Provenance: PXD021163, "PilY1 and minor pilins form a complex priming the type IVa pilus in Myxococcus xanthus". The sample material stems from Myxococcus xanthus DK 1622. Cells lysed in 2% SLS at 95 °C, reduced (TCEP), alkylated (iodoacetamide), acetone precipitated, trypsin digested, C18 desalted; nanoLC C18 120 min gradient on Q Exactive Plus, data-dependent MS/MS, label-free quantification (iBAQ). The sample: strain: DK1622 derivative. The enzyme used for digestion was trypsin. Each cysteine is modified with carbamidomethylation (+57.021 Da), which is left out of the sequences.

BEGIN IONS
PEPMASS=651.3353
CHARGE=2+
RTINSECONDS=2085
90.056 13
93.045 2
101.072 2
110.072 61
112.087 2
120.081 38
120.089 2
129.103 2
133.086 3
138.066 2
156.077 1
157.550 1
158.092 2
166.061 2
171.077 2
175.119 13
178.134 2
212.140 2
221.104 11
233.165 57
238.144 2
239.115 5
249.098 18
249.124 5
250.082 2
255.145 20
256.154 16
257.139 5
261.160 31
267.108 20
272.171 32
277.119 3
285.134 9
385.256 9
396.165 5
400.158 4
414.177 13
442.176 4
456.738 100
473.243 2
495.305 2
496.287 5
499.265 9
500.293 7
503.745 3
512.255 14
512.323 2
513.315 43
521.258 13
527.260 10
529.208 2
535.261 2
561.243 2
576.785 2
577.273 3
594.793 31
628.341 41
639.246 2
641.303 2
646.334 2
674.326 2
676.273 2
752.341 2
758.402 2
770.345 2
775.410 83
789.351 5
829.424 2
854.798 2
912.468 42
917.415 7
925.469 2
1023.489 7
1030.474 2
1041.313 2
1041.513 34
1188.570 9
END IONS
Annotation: 175.12 -> y1, 272.17 -> y2, 385.26 -> y3, 513.32 -> y4, 628.34 -> y5, 775.41 -> y6, 912.47 -> y7, 456.74 -> y7²⁺, 1041.51 -> y8, 521.26 -> y8²⁺, 1188.57 -> y9, 594.79 -> y9²⁺, 261.16 -> b2, 527.26 -> b4, 674.33 -> b5, 789.35 -> b6, 917.42 -> b7, 158.09 -> y1-NH3, 255.15 -> y2-NH3, 495.31 -> y4-H2O, 496.29 -> y4-NH3, 512.26 -> y8-H2O²⁺, 233.17 -> a2, 499.27 -> a4, 646.33 -> a5, 239.12 -> int EH-CO, 249.10 -> int EH-H2O, 249.12 -> int FE-CO, 257.14 -> int HF-CO, 267.11 -> int EH, 277.12 -> int FE, 285.13 -> int HF, 396.17 -> int FEH-H2O, 400.16 -> int HFD, 414.18 -> int FEH, 561.24 -> int FEHF, 101.07 -> imm(Q), 110.07 -> imm(H), 112.09 -> imm(R-NH3), 120.08 -> imm(F)
First choice: IFEHFDQLPR
Probability correct: 99%
Mods: none; Molecular formula: C61H88N16O16; Monoisotopic mass: 1300.6564 Da; Bonds covered: 9 of 9; Source protein: Tetratricopeptide repeat protein (MXAN_4870, Q1D2U5); Residues: 955-964; Organism: Myxococcus xanthus